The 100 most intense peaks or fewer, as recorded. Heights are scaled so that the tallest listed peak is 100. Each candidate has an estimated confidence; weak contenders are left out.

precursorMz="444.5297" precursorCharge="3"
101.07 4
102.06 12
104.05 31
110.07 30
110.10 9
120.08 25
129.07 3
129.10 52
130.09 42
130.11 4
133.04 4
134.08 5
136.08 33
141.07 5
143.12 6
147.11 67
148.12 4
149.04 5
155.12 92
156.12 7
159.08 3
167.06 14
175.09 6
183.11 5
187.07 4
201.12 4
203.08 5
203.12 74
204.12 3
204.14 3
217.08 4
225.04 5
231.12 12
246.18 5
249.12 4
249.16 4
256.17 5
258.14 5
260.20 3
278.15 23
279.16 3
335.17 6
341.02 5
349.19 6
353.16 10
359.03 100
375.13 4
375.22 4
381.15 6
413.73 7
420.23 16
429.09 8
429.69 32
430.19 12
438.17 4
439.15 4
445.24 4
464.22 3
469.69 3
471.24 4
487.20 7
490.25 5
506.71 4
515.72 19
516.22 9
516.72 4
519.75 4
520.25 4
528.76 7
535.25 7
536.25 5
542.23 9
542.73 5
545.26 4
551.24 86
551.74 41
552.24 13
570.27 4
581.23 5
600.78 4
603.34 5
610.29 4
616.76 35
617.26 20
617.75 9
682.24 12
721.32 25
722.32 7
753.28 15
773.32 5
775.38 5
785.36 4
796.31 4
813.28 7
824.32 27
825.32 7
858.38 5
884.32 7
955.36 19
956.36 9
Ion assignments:
147.11 y1
278.15 y2
349.19 y3
420.23 y4
535.25 y5
721.32 y7
858.38 y8
429.69 y8++
515.72 y10++
551.24 y11++
616.76 y12++
231.12 b2
129.10 y1-H2O
130.09 y1-NH3
506.71 y10-H2O++
542.23 y11-H2O++
203.12 a2
101.07 internal-AG-CO
129.07 internal-AG
159.08 internal-GE-CO
175.09 internal-MA-CO
187.07 internal-GE
203.08 internal-MA
375.13 internal-MAGN(deam)
381.15 internal-AGN(deam)H
439.15 internal-N(deam)HGE
102.06 imm. E
104.05 imm. M
110.07 imm. H
130.11 y1-H2O 13C
148.12 y1 13C
204.12 a2 13C
279.16 y2 13C
430.19 y8++ 13C
516.22 y10++ 13C
516.72 y10++ 13C2
542.73 y11-H2O++ 13C
551.74 y11++ 13C
552.24 y11++ 13C2
617.26 y12++ 13C
722.32 y7 13C
Assignment: VMAGN(deam)HGEDAAMK
ID confidence: near certain, 99%
Formula: C53H86N16O20S2
Monoisotopic mass: 1330.5646 Da
Backbone bonds with an ion: 10 of 12
Taxon: Homo sapiens

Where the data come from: Organism of origin: Homo sapiens. Recorded for this sample: material: colorectal tissue, microdissected cells (FFPE); clinical group: adenoma. Digestion enzyme: trypsin. Peptides were fragmented with HCD.